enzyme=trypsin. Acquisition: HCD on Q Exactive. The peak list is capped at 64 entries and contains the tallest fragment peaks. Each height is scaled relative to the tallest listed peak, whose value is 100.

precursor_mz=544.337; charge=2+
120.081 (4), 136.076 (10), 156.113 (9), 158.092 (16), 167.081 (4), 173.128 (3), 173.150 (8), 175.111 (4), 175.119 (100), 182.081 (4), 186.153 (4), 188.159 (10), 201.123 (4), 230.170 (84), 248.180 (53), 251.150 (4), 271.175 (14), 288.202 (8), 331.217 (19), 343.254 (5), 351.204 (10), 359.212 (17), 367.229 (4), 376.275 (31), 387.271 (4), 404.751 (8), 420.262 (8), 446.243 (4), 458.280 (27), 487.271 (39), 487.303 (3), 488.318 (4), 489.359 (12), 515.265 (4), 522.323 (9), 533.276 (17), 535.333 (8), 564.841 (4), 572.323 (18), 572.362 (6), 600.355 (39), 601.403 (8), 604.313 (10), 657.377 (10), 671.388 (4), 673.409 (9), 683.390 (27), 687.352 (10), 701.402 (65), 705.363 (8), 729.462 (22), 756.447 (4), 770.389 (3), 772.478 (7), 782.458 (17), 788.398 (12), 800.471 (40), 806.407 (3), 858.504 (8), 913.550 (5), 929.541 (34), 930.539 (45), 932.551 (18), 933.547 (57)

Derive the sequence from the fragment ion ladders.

For precursor m/z 544.337 and charge 2+: neutral mass 1086.659 Da.

The y series goes from the C-terminus, and its starting value is water plus a proton (19.018):
y1 175.119: +156.101 = R
y2 288.202: +113.083 = L/I
y3 387.271: +99.069 = V
y4 488.318: +101.047 = T
y5 601.403: +113.085 = L/I
y6 729.462: +128.059 = Q
Gap from the last y ion to MH+: 358.20 = E with the terminal +229.16

b ladder from the N-terminus, baseline proton = 1.007:
b1 359.212: +358.205 = E with the terminal +229.16
b2 487.271: +128.059 = Q
b3 600.355: +113.084 = L/I
b4 701.402: +101.047 = T
b5 800.471: +99.069 = V
b6 913.550: +113.079 = L/I
MH+ - H2O - last b ion: 156.11 = R

The matched sequence, [+229.1629]-EQLTVIR, has a theoretical mass of 1086.660 Da. These steps cannot tell L from I.

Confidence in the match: 0.99
Fragment annotation:
175.119 → y1
230.170 → cleaved tag
701.402 → b4
800.471 → b5
487.271 → b2
600.355 → b3
683.390 → b4-H2O
729.462 → y6
331.217 → a1
782.458 → b5-H2O
359.212 → b1
158.092 → y1-NH3
271.175 → y2-NH3
673.409 → a4
601.403 → y5
288.202 → y2
535.333 → precursor-H2O²⁺
772.478 → a5
572.362 → a3
913.550 → b6
201.123 → int. TV
488.318 → y4
387.271 → y3
173.128 → int. TV-CO